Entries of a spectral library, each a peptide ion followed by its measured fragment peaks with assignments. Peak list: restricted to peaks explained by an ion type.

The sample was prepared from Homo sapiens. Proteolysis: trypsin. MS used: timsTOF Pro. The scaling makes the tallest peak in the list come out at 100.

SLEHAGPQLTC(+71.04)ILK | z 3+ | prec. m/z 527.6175
395.171:9 = int EHAG
538.267:17 = b5
547.327:39 = y4
567.293:10 = a6
595.285:87 = b6
617.831:8 = y11-NH3 2+
626.341:15 = y11 2+
648.376:100 = y5
681.869:12 = y12-H2O 2+
682.362:29 = y12-NH3 2+
690.864:6 = y12 2+
709.357:13 = b13-NH3 2+
761.459:78 = y6
820.396:63 = b8
872.491:42 = y7-NH3
889.519:16 = y7
969.540:7 = y8-NH3
Match probability: 99%

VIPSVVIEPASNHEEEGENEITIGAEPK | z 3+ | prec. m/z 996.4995
355.198:1 = y3-H2O
478.302:4 = b5-H2O
496.313:5 = b5
501.272:3 = y5
595.377:2 = b6
614.350:1 = y6
625.354:6 = int PSVVIE
715.394:5 = y7
837.496:1 = b8
891.402:2 = y16 2+
1071.557:4 = y10
1515.706:1 = y14
2053.928:2 = y19
2150.985:31 = y20
2261.995:5 = y21-H2O
2280.035:26 = y21
2393.106:42 = y22
2492.177:31 = y23
2591.256:13 = y24
2678.278:16 = y25
2757.291:3 = y26-H2O
2775.330:100 = y26
Match probability: 99%

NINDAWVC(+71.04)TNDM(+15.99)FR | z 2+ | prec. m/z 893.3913
301.115:8 = int NDA
342.181:4 = b3
440.177:3 = b4-NH3
457.206:16 = b4
469.224:7 = y3
487.196:12 = y7 2+
500.246:11 = a5
511.216:11 = b5-NH3
528.242:44 = b5
584.248:5 = y4
656.282:2 = y10-H2O 2+
680.270:3 = y5-H2O
686.326:12 = a6
696.305:3 = b6-H2O
697.303:12 = b6-NH3
698.295:19 = y5
714.317:37 = b6
735.339:3 = y6-CH4SO
781.336:6 = y6-H2O
785.387:4 = a7
796.355:9 = b7-NH3
799.339:37 = y6
813.390:29 = b7
909.389:12 = y7-CH4SO
973.384:100 = y7
987.439:5 = b8
1008.455:11 = y8-CH4SO
1072.452:76 = y8
1194.538:2 = y9-CH4SO
1258.530:56 = y9
1329.566:15 = y10
1444.591:13 = y11
1540.623:3 = y12-H2O
1558.637:23 = y12
1671.725:4 = y13
1785.766:40 = prec
Match probability: 99%